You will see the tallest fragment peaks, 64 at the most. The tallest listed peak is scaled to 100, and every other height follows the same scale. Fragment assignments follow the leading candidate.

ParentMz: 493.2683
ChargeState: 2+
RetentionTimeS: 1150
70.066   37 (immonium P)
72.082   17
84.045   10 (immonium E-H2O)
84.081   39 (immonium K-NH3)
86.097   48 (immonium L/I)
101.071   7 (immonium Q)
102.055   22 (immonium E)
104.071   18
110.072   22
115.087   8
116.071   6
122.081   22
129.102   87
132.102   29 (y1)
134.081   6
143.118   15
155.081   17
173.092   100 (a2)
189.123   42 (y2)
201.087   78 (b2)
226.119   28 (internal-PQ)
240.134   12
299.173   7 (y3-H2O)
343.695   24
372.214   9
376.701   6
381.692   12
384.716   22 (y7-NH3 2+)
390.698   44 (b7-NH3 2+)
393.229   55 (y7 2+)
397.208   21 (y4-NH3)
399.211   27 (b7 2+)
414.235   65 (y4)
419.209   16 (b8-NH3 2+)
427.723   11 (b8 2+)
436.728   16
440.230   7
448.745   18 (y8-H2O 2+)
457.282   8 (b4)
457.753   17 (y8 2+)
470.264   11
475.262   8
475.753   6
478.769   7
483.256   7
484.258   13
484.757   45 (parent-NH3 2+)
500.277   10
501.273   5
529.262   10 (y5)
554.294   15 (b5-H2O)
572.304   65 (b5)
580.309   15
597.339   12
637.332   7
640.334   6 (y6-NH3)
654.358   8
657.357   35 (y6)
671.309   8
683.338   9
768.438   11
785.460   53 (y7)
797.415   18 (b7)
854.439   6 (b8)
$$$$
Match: AEKKDPQGL, probability 0.99
Modified residues: none
Calculated monoisotopic mass: 984.5240 Da
Intensity explained: 70%
Protein match: Nuclear pore complex protein Nup155 (NUP155, O75694)
Organism: Homo sapiens

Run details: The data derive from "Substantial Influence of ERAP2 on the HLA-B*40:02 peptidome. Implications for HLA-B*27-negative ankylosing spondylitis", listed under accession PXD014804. The material is from Homo sapiens. Experimental condition: strain: HMy2.C1R transfected with HLA-B*40:02; material: B lymphoblastoid cells; extract: HLA class I-bound peptides (W6/32 immunoaffinity, acid elution). The samples were not digested with a protease. MS instrument: Q Exactive | fragmentation: HCD.